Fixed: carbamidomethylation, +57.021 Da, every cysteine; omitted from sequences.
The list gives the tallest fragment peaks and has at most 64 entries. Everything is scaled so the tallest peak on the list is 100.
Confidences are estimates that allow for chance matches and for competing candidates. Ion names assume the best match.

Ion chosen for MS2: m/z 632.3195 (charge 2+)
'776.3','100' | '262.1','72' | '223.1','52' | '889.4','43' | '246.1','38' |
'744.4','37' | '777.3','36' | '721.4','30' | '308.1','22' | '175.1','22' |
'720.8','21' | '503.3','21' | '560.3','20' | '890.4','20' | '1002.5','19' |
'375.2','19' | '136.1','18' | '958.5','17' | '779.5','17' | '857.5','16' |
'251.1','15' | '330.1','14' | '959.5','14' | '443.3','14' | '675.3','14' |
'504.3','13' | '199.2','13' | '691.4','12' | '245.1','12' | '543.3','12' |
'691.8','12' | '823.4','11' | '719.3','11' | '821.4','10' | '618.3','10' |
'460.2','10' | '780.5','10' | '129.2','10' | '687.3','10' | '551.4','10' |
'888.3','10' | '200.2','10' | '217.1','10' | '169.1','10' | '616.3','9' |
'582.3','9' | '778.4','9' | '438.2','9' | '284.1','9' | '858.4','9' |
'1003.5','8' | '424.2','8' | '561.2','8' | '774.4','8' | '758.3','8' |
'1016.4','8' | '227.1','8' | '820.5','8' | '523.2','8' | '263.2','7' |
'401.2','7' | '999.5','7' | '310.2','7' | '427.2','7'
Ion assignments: {"175.1": "y1+", "246.1": "y2+", "503.3": "y4+", "618.3": "y5+", "719.3": "y6+", "776.3": "y7+", "889.4": "y8+", "1002.5": "y9+", "262.1": "b2+", "375.2": "b3+", "758.3": "y7-H2O+", "245.1": "b2-NH3+", "777.3": "y7+ isotope", "1003.5": "y9+ isotope"}
Peptide: FNLLGTDEQAR, firm
Chemical formula: C54H86N16O19; Share of listed intensity explained: 39%; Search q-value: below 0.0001; Protein: Binding-protein-dependent transport systems inner membrane component (Tery_2957, Q110F6); Location: 124-134; Organism: Trichodesmium erythraeum

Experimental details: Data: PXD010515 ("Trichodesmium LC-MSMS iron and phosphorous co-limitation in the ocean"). Origin (species): Trichodesmium erythraeum IMS101. The sample: strain: IMS101. The protein sample was treated with trypsin for digestion. MS used: Orbitrap Fusion. Fragment tolerance: 0.5 m/z.